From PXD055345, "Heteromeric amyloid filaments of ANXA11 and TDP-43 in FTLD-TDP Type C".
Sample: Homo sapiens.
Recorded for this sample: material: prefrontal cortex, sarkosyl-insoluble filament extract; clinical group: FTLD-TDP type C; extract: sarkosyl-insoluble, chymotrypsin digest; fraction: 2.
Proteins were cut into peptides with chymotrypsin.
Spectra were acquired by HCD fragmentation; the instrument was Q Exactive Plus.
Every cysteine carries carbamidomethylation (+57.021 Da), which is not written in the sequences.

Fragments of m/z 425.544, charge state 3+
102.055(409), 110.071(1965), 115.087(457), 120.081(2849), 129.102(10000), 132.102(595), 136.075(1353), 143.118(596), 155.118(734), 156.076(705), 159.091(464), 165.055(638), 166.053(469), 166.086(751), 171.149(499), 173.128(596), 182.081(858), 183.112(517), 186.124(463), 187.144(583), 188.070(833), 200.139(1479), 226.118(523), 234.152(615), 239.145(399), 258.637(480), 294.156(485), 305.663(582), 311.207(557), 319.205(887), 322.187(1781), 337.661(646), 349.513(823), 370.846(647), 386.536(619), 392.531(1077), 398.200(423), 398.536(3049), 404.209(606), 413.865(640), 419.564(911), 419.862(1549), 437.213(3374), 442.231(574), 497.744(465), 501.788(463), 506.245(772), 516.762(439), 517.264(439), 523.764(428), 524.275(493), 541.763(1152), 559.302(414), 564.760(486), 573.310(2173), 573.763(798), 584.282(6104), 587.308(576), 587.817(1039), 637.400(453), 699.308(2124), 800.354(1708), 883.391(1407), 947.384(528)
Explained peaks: y(1)+ = 166.086 | y(2)+ = 322.187 | y(3)+ = 437.213 | y(4)+ = 584.282 | y(5)+ = 699.308 | y(6)+ = 800.354 | y(7)+ = 947.384 | y(9)++ = 573.763 | b(2)+ = 200.139 | y(7)-CH4SO+ = 883.391 | y(9)-CH4SO++ = 541.763 | y(9)-H2O++ = 564.760 | b(2)-NH3+ = 183.112 | b(3)-NH3+ = 311.207 | b(6)-NH3++ = 337.661 | precursor-CH4SO+++ = 404.209 | Imm-F = 120.081
First choice: KAKM[Oxidation]TDFDRF
Chance of being right: 0.99
Runners-up: -
Modifications: oxidation on M4 | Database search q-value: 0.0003 | Protein match: Large ribosomal subunit protein eL14 (RPL14, P50914) | Organism: Homo sapiens | Measured neutral mass: 1273.610 Da